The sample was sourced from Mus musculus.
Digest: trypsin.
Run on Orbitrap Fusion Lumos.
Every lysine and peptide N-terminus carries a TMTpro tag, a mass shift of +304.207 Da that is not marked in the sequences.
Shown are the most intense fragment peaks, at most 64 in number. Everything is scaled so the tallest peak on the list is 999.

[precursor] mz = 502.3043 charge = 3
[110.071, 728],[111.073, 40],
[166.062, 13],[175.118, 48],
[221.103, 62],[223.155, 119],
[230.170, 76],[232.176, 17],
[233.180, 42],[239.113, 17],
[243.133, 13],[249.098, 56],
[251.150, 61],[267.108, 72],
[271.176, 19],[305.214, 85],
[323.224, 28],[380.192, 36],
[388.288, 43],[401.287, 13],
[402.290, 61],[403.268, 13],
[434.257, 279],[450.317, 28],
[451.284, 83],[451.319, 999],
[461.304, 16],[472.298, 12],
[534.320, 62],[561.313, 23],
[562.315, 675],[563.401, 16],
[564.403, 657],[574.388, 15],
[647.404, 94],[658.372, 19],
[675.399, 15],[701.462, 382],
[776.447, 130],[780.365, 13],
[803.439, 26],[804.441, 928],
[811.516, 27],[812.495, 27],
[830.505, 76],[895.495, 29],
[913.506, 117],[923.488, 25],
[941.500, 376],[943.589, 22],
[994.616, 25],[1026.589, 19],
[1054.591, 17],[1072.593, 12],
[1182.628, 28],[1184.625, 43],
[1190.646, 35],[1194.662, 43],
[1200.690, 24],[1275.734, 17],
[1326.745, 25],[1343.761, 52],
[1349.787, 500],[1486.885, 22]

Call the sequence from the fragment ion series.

The uncharged mass of the precursor at m/z 502.3043 (3+) is 1503.891 Da.

y series | from C-terminus | start H2O + H+ (19.018):
y1 451.319: +432.301 = K(+304.21)
y2 564.403: +113.084 = L/I
y3 701.462: +137.059 = H
y4 830.505: +129.043 = E
y5 943.589: +113.084 = L/I
From the final y ion to the whole peptide (MH+): 561.31 = a gap consistent with A + W, or E + Q, after taking off the terminal +304.21

In the b series, reading runs from the N-terminus and begins at a proton (1.007):
b1 434.257: +433.250 = E with the terminal +304.21
b2 562.315: +128.058 = Q
b3 675.399: +113.084 = L/I
b4 804.441: +129.042 = E
b5 941.500: +137.059 = H
b6 1054.591: +113.091 = L/I
Going from the last b ion to the whole peptide (MH+ minus water): 432.30 = K(+304.21)

The match is the peptide EQLEHIK. Its calculated mass is 1503.891 Da. Note that the steps do not separate L from I.

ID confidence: confident, 99%
Annotation:
mz,ion
110.07,imm H
111.07,imm H isotope
223.16,HI-CO internal
239.11,EH-CO internal
243.13,LE internal
249.10,EH-H2O internal
251.15,HI internal
267.11,EH internal
305.21,intact tag
380.19,LEH internal
434.26,b(1)+
451.32,y(1)+
472.30,y(5)++
534.32,a(2)+
562.32,b(2)+
564.40,y(2)+
647.40,a(3)+
658.37,b(3)-NH3+
675.40,b(3)+
701.46,y(3)+
776.45,a(4)+
804.44,b(4)+
812.50,y(4)-H2O+
830.51,y(4)+
913.51,a(5)+
923.49,b(5)-H2O+
941.50,b(5)+
943.59,y(5)+
1026.59,a(6)+
1054.59,b(6)+